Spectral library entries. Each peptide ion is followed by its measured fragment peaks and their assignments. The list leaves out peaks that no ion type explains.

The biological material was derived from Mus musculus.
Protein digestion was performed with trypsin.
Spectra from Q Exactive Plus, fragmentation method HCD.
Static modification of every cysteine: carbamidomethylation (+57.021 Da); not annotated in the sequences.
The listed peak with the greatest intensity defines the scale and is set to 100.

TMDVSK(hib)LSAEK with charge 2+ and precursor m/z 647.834
102.055	2	immonium E
104.053	9	immonium M
129.103	10	y1-H2O
130.087	5	y1-NH3
147.113	9	y1
169.098	4	VS-H2O internal
187.108	39	VS internal
205.101	100	a2
215.104	6	DV internal
233.096	17	b2
247.076	5	MD internal
258.146	6	y2-H2O
274.178	3	SK(hib)-CO internal
276.157	6	y2
284.160	7	SK(hib)-H2O internal
302.134	2	DVS internal
302.172	17	SK(hib) internal
347.193	10	y3
348.124	3	b3
397.248	4	SK(hib)L-H2O internal
415.256	12	SK(hib)L internal
434.226	40	y4
502.291	3	SK(hib)LS internal
547.311	26	y5
761.444	13	y6
830.471	6	y7-H2O
848.477	64	y7
947.543	15	y8
1044.556	7	y9-H2O
1062.572	76	y9
1193.611	3	y10
Confidence: 90%

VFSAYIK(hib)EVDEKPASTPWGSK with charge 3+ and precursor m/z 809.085
120.081	100	immonium F
129.103	29	y1-H2O
130.086	8	y1-NH3
136.076	68	immonium Y
147.113	12	y1
207.113	6	FS-CO internal
219.150	86	a2
235.109	12	FS internal
247.145	31	b2
291.168	15	y3
316.167	13	b3-H2O
322.141	25	SAY internal
328.224	9	IK(hib) internal
334.178	9	b3
344.183	15	K(hib)E internal
443.251	12	K(hib)EV internal
457.266	14	IK(hib)E internal
477.248	6	y4
558.282	9	K(hib)EVD internal
574.299	55	y5
675.346	8	y6
762.384	10	y7
872.946	10	y15^2+
873.453	18	y15^2+ iso1
929.486	12	y16^2+
930.472	71	y9
1024.539	7	b8
1058.555	9	y10
1090.053	9	y19^2+
1187.603	13	y11
1302.629	12	y12
1303.631	13	y12 iso1
1401.705	11	y13
1530.746	14	y14
Confidence: 90%